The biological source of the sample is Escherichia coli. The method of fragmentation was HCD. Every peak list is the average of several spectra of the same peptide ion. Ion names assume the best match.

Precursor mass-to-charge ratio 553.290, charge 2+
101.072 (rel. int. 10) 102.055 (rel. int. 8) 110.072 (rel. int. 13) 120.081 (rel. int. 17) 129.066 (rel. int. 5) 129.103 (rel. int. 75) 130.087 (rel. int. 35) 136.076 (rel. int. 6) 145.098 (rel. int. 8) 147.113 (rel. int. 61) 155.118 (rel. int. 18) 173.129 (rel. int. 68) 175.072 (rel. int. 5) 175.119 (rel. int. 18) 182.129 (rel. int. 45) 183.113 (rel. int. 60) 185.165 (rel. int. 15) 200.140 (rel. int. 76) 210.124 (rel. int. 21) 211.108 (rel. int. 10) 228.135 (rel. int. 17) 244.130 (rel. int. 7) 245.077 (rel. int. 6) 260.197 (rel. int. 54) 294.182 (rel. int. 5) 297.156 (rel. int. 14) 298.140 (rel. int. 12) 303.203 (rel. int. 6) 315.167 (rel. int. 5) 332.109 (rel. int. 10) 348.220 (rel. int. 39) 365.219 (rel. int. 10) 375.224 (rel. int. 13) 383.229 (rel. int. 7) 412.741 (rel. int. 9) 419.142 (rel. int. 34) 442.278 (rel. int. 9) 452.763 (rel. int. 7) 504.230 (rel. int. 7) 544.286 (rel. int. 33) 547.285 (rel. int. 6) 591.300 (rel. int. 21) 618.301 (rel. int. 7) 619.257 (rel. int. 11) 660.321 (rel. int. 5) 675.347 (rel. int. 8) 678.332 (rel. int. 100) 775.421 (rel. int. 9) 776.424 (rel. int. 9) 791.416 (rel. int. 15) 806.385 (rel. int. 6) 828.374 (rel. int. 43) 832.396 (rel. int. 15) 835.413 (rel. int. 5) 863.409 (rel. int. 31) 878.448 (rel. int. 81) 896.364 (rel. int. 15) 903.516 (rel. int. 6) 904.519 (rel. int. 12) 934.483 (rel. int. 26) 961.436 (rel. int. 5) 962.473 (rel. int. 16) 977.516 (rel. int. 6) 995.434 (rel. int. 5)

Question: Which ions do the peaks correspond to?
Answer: 147.113 (y1); 260.197 (y2); 375.224 (y3); 591.300 (y5); 678.332 (y6); 791.416 (y7); 878.448 (y8); 977.516 (y9); 228.135 (b2); 315.167 (b3); 129.103 (y1-H2O); 130.087 (y1-NH3); 660.321 (y6-H2O); 210.124 (b2-H2O); 211.108 (b2-NH3); 297.156 (b3-H2O); 298.140 (b3-NH3); 828.374 (b8-H2O); 101.072 (a1); 200.140 (a2); 544.286 (parent-H2O 2+); 175.072 (internal SS); 245.077 (internal ED); 332.109 (internal SED); 419.142 (internal SSED); 102.055 (imm E)

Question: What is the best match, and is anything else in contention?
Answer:
#1 QVSISSEDIK | confident